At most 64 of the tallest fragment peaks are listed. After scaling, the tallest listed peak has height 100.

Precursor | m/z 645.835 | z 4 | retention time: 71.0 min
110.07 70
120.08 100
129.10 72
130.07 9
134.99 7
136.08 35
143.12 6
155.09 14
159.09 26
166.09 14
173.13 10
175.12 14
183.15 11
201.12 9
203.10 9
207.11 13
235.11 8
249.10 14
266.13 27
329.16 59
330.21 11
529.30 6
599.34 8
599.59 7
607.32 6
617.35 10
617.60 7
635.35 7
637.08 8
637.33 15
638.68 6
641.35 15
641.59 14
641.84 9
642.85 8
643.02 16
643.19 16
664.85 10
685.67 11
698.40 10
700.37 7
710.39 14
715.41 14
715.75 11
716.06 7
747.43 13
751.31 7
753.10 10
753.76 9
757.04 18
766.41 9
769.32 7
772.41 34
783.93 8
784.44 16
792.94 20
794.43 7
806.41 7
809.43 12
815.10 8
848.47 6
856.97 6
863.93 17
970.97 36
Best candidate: HQWSETVQPIMEALRDATRRR [90%]
PTMs: none
Theoretical neutral mass: 2579.3139 Da
Share of listed intensity explained: 30%
Bonds covered: 8 of 20
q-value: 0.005
Protein match: COP9 signalosome complex subunit 8 (COPS8, Q99627)
Residues: 96-116
Species: Homo sapiens
Order not fixed by the main ion series: S4-T6, P9-D16, A17-R20
Peaks accounted for: 110.07 (immonium H), 159.09 (immonium W), 175.12 (y1+), 249.10 (b2-NH3+), 266.13 (b2+), 330.21 (y5++), 641.59 (p-NH3++++), 641.84 (p-NH3++++ isotope), 710.39 (y18+++), 751.31 (b6-H2O+), 769.32 (b6+), 772.41 (y19+++), 783.93 (y13-H2O++), 784.44 (y13-NH3++), 792.94 (y13++), 815.10 (y20+++), 848.47 (y14-NH3++), 856.97 (y14++)

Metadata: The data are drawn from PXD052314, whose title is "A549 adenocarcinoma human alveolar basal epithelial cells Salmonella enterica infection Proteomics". Species listed for the study: Escherichia coli and Homo sapiens. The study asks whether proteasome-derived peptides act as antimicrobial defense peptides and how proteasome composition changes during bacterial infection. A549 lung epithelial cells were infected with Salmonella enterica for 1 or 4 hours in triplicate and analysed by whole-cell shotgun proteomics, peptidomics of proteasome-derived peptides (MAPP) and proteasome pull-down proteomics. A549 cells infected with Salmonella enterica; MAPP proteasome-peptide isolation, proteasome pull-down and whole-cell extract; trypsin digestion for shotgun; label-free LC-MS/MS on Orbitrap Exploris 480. There was no protease digestion in this experiment. Peptides were fragmented with HCD and the spectra were recorded on Orbitrap Exploris 480.